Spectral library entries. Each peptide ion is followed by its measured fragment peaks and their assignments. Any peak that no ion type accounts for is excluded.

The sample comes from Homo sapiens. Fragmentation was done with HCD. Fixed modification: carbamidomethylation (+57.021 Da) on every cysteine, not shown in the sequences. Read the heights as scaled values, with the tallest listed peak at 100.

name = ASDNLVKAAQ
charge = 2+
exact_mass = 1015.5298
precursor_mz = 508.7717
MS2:
101.0704=21 = imm. Q
130.0495=26 = y1-NH3+
131.0811=32 = a2+
141.0651=10 = b2-H2O+
143.0792=5 = int AA
147.0756=63 = y1+
159.0758=34 = b2+
200.1374=4 = int KA
201.0873=5 = y2-NH3+
202.0816=6 = int DN-CO
203.0657=6 = int SD
218.1121=17 = y2+
228.1330=28 = int NL
228.1691=10 = int VK
230.0763=23 = int DN
256.0925=17 = b3-H2O+
271.1773=6 = int KAA
274.1030=9 = b3+
289.1487=8 = y3+
317.1083=14 = int SDN
327.2009=31 = int NLV
343.1582=16 = int DNL
360.1525=5 = a4+
371.1166=7 = b4-NH3+
388.1449=11 = b4+
400.2194=5 = b8++
417.2439=69 = y4+
430.1913=11 = int SDNL
473.2297=13 = a5+
484.1973=15 = b5-NH3+
501.2252=15 = b5+
516.3123=100 = y5+
583.2656=7 = b6-NH3+
629.3959=31 = y6+
743.4351=24 = y7+
782.3997=12 = b8-NH3+
799.4312=19 = b8+
858.4625=33 = y8+
870.4604=12 = b9+
945.4942=12 = y9+
END
Conf.: confident

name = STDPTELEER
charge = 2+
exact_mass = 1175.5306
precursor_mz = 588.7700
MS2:
161.0919=13 = a2+
171.0770=57 = b2-H2O+
175.1193=24 = y1+
189.0871=11 = b2+
286.1031=28 = b3-H2O+
304.1593=38 = y2+
433.2021=9 = y3+
546.2903=39 = y4+
657.3214=8 = y5-H2O+
675.3372=20 = y5+
776.3818=30 = y6+
873.4329=100 = y7+
988.4579=11 = y8+
END
Conf.: confident

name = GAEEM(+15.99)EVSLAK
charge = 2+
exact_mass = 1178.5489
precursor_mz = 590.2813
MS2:
129.0660=51 = b2+
129.1026=16 = y1-H2O+
130.0866=13 = y1-NH3+
147.1128=27 = y1+
173.0921=3 = int AE-CO
200.1398=5 = y2-H2O+
201.0866=3 = int AE
201.1240=5 = y2-NH3+
218.1503=43 = y2+
230.1133=3 = a3+
258.1083=22 = b3+
277.0862=11 = int EM(+15.99)
331.2344=20 = y3+
376.1506=4 = int M(+15.99)EV
387.1484=4 = b4+
388.1154=30 = int EEM(+15.99)-H2O
397.2079=12 = y7++
406.1252=5 = int EEM(+15.99)
418.2660=100 = y4+
461.7303=5 = y8++
517.2482=6 = y9-H2O++
517.3308=35 = y5+
628.3632=7 = y6-H2O+
646.3804=43 = y6+
729.4188=25 = y7-CH4SO+
793.4099=46 = y7+
858.4578=22 = y8-CH4SO+
904.4416=5 = y8-H2O+
922.4520=52 = y8+
987.5002=14 = y9-CH4SO+
1033.4900=13 = y9-H2O+
1051.4988=14 = y9+
END
Conf.: confident